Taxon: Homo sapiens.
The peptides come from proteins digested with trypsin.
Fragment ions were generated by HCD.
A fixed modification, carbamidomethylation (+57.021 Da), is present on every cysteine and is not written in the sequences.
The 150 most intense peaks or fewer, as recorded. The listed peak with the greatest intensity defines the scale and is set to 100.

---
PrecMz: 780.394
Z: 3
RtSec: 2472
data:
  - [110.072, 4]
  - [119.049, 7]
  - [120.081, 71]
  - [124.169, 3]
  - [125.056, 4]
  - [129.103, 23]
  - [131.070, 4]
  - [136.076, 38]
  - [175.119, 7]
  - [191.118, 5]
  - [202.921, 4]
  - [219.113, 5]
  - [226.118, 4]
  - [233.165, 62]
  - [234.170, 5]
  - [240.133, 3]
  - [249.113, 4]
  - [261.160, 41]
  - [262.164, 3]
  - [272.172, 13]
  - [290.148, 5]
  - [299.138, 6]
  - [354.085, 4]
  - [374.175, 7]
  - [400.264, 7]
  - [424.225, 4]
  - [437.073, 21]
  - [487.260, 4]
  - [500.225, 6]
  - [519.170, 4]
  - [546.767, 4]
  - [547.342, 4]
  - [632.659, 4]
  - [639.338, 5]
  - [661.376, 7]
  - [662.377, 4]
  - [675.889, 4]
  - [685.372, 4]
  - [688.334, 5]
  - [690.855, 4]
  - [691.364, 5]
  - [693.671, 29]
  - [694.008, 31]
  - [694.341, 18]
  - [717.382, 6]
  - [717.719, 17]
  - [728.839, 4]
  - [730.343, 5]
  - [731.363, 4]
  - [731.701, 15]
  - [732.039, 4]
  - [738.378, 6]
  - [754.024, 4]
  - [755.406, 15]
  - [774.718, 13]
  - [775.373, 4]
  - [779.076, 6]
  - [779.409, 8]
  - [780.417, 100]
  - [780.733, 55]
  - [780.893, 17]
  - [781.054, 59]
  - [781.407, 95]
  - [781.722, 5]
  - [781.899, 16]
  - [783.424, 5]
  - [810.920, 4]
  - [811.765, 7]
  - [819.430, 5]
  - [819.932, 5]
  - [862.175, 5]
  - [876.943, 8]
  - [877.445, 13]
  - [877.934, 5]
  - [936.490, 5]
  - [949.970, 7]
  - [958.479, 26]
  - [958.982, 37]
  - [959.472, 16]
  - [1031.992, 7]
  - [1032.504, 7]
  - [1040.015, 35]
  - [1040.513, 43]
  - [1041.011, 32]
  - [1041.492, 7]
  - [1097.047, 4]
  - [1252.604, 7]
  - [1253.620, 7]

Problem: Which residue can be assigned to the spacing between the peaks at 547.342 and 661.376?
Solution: The gap is 114.034, which matches asparagine (N), residue mass 114.043.

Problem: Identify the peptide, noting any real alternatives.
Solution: FLYYDEKKMANFQNFKPR - 0.99

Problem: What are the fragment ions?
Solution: {"120.081": "imm F", "233.165": "a2", "1040.513": "y16²⁺ 13C", "261.160": "b2", "136.076": "imm Y", "958.982": "y15²⁺ 13C", "1040.015": "y16²⁺", "1041.011": "y16²⁺ 13C2", "694.008": "y16³⁺ 13C", "693.671": "y16³⁺", "958.479": "y15²⁺", "694.341": "y16³⁺ 13C2", "774.718": "precursor-NH3³⁺", "877.445": "y14²⁺ 13C", "272.172": "y2", "876.943": "y14²⁺", "400.264": "y3", "1252.604": "y10", "175.119": "y1", "661.376": "y5", "949.970": "y15-NH3²⁺", "234.170": "a2 13C", "819.430": "y13²⁺", "819.932": "y13²⁺ 13C", "936.490": "y7", "810.920": "y13-NH3²⁺", "424.225": "b3", "662.377": "y5 13C", "690.855": "y11²⁺", "547.342": "y4", "731.363": "y17³⁺", "262.164": "b2 13C"}